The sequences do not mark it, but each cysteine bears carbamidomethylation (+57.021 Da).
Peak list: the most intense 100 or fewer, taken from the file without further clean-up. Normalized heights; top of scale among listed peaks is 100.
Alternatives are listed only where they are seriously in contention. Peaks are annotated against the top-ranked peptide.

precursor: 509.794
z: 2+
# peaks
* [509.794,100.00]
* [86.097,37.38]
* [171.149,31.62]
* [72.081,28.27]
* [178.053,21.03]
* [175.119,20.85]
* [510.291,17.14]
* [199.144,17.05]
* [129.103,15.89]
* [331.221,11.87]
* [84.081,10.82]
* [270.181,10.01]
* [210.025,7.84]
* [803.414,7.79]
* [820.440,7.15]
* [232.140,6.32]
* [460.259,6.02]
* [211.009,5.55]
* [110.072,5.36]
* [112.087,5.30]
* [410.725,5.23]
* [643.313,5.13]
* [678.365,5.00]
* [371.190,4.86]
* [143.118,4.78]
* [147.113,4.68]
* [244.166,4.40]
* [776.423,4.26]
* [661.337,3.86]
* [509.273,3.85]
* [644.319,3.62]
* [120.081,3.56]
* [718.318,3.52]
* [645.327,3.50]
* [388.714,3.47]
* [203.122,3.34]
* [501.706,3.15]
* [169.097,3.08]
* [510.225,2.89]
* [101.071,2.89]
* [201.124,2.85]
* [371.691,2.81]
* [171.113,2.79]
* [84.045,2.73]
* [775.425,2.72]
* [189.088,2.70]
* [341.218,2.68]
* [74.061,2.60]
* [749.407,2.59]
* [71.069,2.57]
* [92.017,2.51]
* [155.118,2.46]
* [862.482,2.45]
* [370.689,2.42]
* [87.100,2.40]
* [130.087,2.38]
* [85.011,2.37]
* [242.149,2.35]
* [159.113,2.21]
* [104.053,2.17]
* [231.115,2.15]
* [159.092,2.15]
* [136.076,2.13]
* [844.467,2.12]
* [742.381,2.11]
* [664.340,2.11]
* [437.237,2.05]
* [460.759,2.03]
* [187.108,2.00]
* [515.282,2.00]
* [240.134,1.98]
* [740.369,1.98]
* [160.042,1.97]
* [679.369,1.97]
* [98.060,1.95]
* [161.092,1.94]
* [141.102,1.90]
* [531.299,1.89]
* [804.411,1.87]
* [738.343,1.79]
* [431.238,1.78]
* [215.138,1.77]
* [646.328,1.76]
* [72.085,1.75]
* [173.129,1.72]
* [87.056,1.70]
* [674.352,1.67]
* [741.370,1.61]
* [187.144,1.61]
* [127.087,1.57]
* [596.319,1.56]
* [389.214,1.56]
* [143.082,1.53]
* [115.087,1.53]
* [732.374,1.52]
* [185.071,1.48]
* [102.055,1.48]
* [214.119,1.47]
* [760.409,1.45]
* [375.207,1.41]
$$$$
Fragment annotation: {"72.08": "immonium V", "84.05": "immonium E-H2O", "102.06": "immonium E", "112.09": "immonium R-NH3", "120.08": "immonium F", "171.15": "a2", "175.12": "y1", "199.14": "b2", "242.15": "internal VAA", "270.18": "b3", "331.22": "y2", "341.22": "b4", "375.21": "y6(2+)", "410.73": "y7(2+)", "460.26": "y3", "509.79": "parent(2+)", "510.29": "parent(2+) iso1", "531.30": "y4", "661.34": "y5-NH3", "678.37": "y5", "679.37": "y5 iso1", "732.37": "y6-NH3", "749.41": "y6", "803.41": "y7-NH3", "804.41": "y7-NH3 iso1", "820.44": "y7", "844.47": "b8"}
Best hit: VVAAFAERR, almost certain, 99%
PTMs: none
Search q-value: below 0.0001

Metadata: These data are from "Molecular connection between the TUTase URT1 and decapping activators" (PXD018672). The sample was prepared from Arabidopsis thaliana. Digest: trypsin.